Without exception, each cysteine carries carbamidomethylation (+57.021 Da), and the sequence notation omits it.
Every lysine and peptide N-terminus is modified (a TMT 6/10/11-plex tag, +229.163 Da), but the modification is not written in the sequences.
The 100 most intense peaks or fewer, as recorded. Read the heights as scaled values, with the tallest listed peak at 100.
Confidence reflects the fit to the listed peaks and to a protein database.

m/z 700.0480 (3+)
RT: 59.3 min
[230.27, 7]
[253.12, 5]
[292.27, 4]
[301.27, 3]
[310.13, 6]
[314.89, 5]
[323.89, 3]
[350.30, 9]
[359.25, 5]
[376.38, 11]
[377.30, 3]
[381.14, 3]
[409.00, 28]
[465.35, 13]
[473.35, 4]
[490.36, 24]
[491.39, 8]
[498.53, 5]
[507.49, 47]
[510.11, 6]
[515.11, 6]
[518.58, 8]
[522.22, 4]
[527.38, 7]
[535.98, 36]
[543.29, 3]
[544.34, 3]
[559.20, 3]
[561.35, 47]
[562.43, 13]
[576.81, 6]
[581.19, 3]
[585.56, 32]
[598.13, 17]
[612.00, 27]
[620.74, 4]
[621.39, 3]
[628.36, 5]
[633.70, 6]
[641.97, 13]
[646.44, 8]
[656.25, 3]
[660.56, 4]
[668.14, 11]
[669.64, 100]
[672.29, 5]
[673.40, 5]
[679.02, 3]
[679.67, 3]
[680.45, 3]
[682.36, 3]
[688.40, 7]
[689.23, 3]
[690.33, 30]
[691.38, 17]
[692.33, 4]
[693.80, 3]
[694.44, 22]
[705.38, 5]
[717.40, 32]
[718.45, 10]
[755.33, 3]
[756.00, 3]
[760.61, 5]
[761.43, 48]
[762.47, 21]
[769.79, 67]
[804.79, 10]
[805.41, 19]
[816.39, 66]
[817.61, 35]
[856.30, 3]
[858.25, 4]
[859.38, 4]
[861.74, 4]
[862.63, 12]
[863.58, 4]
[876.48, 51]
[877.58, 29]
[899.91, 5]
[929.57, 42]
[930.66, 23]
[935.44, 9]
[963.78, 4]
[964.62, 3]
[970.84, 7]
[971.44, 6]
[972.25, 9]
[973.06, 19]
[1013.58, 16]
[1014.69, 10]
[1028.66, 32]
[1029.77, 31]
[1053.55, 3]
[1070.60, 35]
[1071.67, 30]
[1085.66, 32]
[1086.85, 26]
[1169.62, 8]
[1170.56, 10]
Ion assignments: 301.27 b1, 376.38 y1, 377.30 y1 iso1, 409.00 b7 2+, 465.35 b8 2+, 473.35 y2-NH3, 490.36 y2, 491.39 y2 iso1, 507.49 y7 2+, 535.98 y8 2+, 544.34 y3-NH3, 561.35 y3, 562.43 y3 iso1, 585.56 y9 2+, 612.00 b11 2+, 628.36 b5-H2O, 641.97 y10 2+, 646.44 b5, 669.64 b12 2+, 673.40 y4-NH3, 690.33 y4, 694.44 precursor-H2O 3+, 717.40 b6, 718.45 b6 iso1, 761.43 y5, 762.47 y5 iso1, 805.41 b15 2+, 816.39 b7, 876.48 y6, 877.58 y6 iso1, 929.57 b8, 930.66 b8 iso1, 1013.58 y7, 1014.69 y7 iso1, 1028.66 b9, 1053.55 y8-NH3, 1070.60 y8, 1071.67 y8 iso1, 1085.66 b10, 1086.85 b10 iso1, 1169.62 y9
Leading candidate: ASGNSAVIVGHN[Deamidated]AEANK (confidence 99%)
Modifications: deamidation on N12
Calculated monoisotopic mass: 2097.1220 Da
Intensity explained: 69%
Bonds covered: 13 of 16
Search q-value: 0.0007
Source protein: 60S ribosomal protein L8-3 (PAPYR_2809, A0ABQ8UP62)
Observed mass: 2097.122 Da
Residues whose order the peaks leave open: S2-S5

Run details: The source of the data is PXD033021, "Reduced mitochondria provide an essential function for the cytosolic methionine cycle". Material from Paratrimastix pyriformis was analysed. Conditions of this sample: material: cells; tmt channels: differential centrifugation subcellular fractions (LOPIT). Enzyme: trypsin. The measurements used Orbitrap Fusion as the mass spectrometer and CID for fragmentation. Fragment m/z values are accurate only to about 0.5.